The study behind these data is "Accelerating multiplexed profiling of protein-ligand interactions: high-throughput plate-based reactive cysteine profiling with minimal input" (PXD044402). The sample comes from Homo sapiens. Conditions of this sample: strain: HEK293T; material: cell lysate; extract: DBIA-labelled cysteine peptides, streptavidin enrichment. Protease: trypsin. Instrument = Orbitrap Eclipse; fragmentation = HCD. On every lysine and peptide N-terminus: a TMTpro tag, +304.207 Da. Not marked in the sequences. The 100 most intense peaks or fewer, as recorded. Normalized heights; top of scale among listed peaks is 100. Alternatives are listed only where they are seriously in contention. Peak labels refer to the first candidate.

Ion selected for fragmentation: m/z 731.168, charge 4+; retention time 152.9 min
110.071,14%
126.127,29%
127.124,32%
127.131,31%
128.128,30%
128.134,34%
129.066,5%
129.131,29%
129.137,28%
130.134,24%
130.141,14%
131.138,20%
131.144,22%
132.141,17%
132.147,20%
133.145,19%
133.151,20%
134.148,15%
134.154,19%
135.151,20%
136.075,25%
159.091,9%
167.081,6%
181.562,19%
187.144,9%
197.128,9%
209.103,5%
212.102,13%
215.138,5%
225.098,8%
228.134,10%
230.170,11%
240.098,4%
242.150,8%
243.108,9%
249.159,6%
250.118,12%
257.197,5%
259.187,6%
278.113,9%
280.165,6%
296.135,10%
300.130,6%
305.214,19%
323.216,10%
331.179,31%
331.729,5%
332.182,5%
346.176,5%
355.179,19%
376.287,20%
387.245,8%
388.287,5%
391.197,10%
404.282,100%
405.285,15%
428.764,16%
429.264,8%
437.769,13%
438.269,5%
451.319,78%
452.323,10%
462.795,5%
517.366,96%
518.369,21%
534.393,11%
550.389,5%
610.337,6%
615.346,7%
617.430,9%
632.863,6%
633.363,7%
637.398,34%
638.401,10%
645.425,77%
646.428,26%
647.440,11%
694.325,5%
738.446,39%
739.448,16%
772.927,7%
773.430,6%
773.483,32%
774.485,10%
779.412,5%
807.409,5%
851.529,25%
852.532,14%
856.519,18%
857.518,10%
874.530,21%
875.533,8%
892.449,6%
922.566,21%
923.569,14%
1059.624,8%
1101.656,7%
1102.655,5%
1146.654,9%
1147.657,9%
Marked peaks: 404.282 b1 | 517.366 b2 | 451.319 y1 | 645.425 b3 | 738.446 y3 | 637.398 y2 | 128.134 tag reporter | 773.483 b4 | 127.124 tag reporter | 127.131 tag reporter | 128.128 tag reporter | 129.131 tag reporter | 126.127 tag reporter | 129.137 tag reporter | 646.428 b3 iso1 | 851.529 y4 | 136.075 Imm-Y | 130.134 tag reporter | 131.144 tag reporter | 518.369 b2 iso1 | 922.566 y5 | 874.530 b5 | 376.287 a1 | 131.138 tag reporter | 133.151 tag reporter | 135.151 tag reporter | 132.147 tag reporter | 133.145 tag reporter | 305.214 whole tag | 134.154 tag reporter | 856.519 b5-H2O | 132.141 tag reporter | 739.448 y3 iso1 | 405.285 b1 iso1 | 134.148 tag reporter | 130.141 tag reporter | 852.532 y4 iso1 | 923.569 y5 iso1 | 110.071 Imm-H | 250.118 internal NY-CO | 857.518 b5-H2O iso1 | 638.401 y2 iso1 | 774.485 b4 iso1 | 296.135 internal SHA | 228.134 internal LN | 452.323 y1 iso1 | 391.197 internal LNY | 1146.654 y7 | 243.108 internal NQ | 278.113 internal NY | 197.128 internal TL-H2O | 159.091 Imm-W | 617.430 a3 | 187.144 internal TL-CO | 1147.657 y7 iso1 | 242.150 internal LQ | 225.098 internal SH | 875.533 b5 iso1 | 1059.624 y6 | 772.927 y11^2 | 1101.656 b7 | 773.430 y11^2 iso1 | 300.130 internal NQG | 1102.655 b7 iso1 | 209.103 internal HA | 215.138 internal TL
Proposed peptides: {"VLQQTLNYINQGVSHALTWK": "firm"}
Modified residues: only the fixed ones
Elemental formula: C121[13C]14H215N31[15N]4O36
Calculated monoisotopic mass: 2920.6420 Da
Share of listed intensity explained: 83%
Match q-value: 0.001
Source protein: Importin-7 (IPO7, O95373)